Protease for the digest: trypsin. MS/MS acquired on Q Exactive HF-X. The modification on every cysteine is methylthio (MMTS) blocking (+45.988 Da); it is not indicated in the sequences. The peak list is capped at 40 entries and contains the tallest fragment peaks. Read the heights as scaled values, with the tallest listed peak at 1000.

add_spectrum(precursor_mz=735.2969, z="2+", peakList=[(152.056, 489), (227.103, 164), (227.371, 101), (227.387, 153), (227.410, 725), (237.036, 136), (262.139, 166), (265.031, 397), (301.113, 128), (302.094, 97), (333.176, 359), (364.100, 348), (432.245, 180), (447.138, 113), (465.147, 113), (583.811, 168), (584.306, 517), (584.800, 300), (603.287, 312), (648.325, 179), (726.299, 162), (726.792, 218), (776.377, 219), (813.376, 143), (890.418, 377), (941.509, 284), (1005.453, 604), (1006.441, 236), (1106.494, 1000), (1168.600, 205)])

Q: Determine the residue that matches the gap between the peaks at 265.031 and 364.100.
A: The difference is 99.069, which corresponds to valine (V), residue mass 99.068.

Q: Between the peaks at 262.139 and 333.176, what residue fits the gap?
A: The gap equals 71.037 and corresponds to alanine (A), which has a residue mass of 71.037.

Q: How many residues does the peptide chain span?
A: Number of residues: 13.

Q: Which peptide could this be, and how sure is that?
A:
#1 CDVTDNQSEVADK 99%

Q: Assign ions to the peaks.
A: 1106.494 -> y10, 1005.453 -> y9, 265.031 -> b2, 890.418 -> y8, 333.176 -> y3, 364.100 -> b3, 603.287 -> y11^2, 776.377 -> y7, 726.792 -> precursor-NH3^2, 432.245 -> y4, 648.325 -> y6, 262.139 -> y2, 726.299 -> precursor-H2O^2, 237.036 -> a2, 447.138 -> b4-H2O, 465.147 -> b4

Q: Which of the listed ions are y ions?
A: y2, y3, y4, y6, y7, y8, y9, y10 and y11.

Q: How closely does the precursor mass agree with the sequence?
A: Calculation gives m/z 735.2978, hence an error of -1.2 ppm.

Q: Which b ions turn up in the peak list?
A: b2, b3 and b4.